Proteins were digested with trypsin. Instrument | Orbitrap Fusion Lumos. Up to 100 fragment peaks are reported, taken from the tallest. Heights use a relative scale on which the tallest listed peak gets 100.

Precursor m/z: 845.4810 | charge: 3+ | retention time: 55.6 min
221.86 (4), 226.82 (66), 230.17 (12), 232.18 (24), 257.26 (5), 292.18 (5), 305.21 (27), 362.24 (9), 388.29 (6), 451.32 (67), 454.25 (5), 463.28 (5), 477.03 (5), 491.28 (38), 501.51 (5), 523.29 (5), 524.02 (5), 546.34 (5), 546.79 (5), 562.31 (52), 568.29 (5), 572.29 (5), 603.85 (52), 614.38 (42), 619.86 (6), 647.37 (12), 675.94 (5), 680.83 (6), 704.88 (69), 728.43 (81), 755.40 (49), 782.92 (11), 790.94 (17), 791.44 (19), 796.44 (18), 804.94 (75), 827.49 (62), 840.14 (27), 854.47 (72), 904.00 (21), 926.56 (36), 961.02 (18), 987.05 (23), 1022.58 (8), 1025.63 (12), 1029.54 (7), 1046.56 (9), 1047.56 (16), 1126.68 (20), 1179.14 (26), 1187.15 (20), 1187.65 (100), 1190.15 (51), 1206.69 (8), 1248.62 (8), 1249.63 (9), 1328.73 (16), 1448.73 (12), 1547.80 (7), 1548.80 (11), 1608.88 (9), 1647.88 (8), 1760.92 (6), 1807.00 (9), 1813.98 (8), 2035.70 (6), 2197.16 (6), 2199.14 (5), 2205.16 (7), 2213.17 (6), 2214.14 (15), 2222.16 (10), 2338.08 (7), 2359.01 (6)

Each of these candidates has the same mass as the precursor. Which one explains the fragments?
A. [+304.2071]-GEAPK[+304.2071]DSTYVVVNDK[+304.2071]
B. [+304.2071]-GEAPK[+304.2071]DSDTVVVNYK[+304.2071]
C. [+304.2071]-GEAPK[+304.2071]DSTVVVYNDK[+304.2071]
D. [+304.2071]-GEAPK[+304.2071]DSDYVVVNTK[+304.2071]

B
b and y ions that find a matching peak: 11 for A, 25 for B, 11 for C and 13 for D.

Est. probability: 0.99
Peak identities: 305.21 is intact tag | 362.24 is b1+ | 451.32 is y1+ | 463.28 is a2+ | 491.28 is b2+ | 546.34 is b5++ | 562.31 is b3+ | 603.85 is b6++ | 614.38 is y2+ | 647.37 is b7++ | 704.88 is b8++ | 728.43 is y3+ | 755.40 is b9++ | 804.94 is b10++ | 827.49 is y4+ | 854.47 is b11++ | 904.00 is b12++ | 926.56 is y5+ | 961.02 is b13++ | 987.05 is y12++ | 1022.58 is y13++ | 1025.63 is y6+ | 1126.68 is y7+ | 1206.69 is b6+ | 1328.73 is y9+ | 1608.88 is b10+ | 1807.00 is b12+